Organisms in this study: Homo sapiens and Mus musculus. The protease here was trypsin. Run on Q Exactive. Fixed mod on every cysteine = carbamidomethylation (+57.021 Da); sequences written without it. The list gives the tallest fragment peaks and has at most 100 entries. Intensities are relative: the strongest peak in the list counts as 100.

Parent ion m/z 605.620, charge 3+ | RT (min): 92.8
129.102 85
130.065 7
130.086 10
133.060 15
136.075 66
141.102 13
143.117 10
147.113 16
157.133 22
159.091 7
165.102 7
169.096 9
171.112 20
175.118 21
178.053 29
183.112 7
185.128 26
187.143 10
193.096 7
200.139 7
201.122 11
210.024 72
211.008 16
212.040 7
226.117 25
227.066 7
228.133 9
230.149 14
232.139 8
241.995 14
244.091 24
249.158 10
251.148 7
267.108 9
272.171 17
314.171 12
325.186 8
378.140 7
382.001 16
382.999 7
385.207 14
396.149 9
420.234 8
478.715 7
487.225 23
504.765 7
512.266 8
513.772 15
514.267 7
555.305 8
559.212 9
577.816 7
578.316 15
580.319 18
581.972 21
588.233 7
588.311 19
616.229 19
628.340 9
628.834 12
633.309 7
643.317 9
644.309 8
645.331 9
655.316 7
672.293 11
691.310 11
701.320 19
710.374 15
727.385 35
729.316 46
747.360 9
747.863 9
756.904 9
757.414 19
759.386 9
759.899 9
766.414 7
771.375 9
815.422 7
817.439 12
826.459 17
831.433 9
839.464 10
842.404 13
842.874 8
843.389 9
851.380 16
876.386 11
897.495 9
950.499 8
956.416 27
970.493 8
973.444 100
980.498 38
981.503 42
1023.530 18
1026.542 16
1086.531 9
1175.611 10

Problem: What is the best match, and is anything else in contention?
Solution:
1. LGYEEHIPGQTRDWN	0.99

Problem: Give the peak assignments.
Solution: y1 at 133.060; y5 at 691.310; y7 at 876.386; y8 at 973.444; y8 2+ at 487.225; y9 at 1086.531; y14 2+ at 851.380; b2 at 171.112; b6 at 729.316; b7 at 842.404; y8-NH3 at 956.416; y8-NH3 2+ at 478.715; y14-NH3 2+ at 842.874; a2 at 143.117; a6 at 701.320; internal EEH-H2O at 378.140; internal EEH at 396.149; internal YEEH at 559.212; internal PGQTRD at 655.316; imm(Y) at 136.075; imm(W) at 159.091

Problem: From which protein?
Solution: Clustered mitochondria protein homolog (CLUH, O75153, Homo sapiens), residues 344 to 358 (shared; other genes: 1).